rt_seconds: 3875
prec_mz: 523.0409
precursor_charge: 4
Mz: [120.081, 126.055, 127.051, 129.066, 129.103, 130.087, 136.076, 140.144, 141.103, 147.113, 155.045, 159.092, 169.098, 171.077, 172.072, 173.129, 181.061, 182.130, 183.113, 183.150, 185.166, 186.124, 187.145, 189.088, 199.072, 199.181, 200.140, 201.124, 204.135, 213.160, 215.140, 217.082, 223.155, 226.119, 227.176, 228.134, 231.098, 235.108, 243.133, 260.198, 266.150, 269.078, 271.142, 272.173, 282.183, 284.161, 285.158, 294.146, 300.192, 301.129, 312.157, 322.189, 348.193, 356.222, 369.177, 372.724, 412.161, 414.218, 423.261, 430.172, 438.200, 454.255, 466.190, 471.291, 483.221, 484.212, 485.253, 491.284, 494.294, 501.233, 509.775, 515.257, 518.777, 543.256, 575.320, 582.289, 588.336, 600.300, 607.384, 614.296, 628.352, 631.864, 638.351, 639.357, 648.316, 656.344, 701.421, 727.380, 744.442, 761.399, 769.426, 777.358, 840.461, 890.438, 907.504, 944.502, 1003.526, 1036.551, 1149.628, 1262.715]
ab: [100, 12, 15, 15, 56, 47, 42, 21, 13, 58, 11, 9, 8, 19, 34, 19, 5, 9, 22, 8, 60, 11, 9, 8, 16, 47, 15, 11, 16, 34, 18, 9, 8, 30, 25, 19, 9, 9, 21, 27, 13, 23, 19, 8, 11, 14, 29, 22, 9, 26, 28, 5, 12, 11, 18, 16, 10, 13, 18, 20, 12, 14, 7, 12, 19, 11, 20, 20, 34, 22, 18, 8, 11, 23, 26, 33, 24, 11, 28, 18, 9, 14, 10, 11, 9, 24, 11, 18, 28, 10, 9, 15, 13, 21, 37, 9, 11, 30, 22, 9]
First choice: ESIGNVQVLLEYHIAYLK
Match confidence: 99%
Other possibilities: none in contention
PTMs: none | Elemental formula: C97H153N23O28 | Precursor error: +4.3 ppm | Share of listed intensity explained: 44% | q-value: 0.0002 | Source protein: RNA-binding protein FXR1 (FXR1, P51114) | Stretches of unproven order: E1-S2, I3-N5, Q7-V8
Fragment ions: {"y1": 147.113, "y2": 260.198, "y3": 423.261, "y4": 494.294, "y5": 607.384, "y6": 744.442, "y6^2": 372.724, "y7": 907.504, "y7^2": 454.255, "y8": 1036.551, "y8^2": 518.777, "y9": 1149.628, "y9^2": 575.320, "y10": 1262.715, "y10^2": 631.864, "b2": 217.082, "b5": 501.233, "b6": 600.300, "y1-H2O": 129.103, "y1-NH3": 130.087, "y8-H2O^2": 509.775, "b2-H2O": 199.072, "b3-H2O": 312.157, "b4-H2O": 369.177, "b5-H2O": 483.221, "b6-H2O": 582.289, "a2": 189.088, "int. GNV": 271.142, "int. IGN": 285.158, "int. HIA": 322.189, "int. IAY": 348.193, "int. LLE": 356.222, "int. EYH-H2O": 412.161, "int. YHI": 414.218, "int. EYH": 430.172, "int. YHIA": 485.253, "int. LEYH": 543.256, "imm Y": 136.076}

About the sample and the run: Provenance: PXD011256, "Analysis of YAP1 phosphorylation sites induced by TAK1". Organism(s): Homo sapiens. Cleaved with trypsin. Fragment spectra were generated by HCD and measured on LTQ Orbitrap Elite.